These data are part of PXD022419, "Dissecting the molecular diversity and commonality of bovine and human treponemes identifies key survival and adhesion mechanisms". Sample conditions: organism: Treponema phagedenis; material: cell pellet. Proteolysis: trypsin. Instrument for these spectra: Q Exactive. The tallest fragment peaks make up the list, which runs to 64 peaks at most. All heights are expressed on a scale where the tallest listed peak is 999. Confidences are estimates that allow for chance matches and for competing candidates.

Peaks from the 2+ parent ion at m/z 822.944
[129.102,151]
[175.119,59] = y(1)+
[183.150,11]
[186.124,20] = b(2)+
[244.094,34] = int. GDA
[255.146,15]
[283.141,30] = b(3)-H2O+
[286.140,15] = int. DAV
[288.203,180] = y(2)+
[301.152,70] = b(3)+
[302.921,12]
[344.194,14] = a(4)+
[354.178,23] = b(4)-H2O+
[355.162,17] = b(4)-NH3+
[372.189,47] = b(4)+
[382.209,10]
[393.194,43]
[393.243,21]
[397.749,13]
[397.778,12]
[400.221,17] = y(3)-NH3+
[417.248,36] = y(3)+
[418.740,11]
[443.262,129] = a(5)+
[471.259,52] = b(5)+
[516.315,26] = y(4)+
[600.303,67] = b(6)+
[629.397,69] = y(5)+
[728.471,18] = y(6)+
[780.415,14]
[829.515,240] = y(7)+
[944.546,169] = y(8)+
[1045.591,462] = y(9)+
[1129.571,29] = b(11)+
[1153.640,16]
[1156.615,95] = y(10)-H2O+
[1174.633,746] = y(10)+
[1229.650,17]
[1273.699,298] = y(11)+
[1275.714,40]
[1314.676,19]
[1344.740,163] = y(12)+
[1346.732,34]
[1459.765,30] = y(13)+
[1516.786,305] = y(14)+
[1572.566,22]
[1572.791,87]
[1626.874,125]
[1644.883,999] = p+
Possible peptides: {"KGDAVETDTVLVEIR": "high, 99%"}
PTMs: none
Monoisotopic mass: 1643.8730 Da
Bond coverage: 14 of 14
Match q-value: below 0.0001
Protein: Biotin/lipoyl-binding protein (gcdC, A0A0B7GRN3)
Position in protein: 120-134
Order taken from the database: none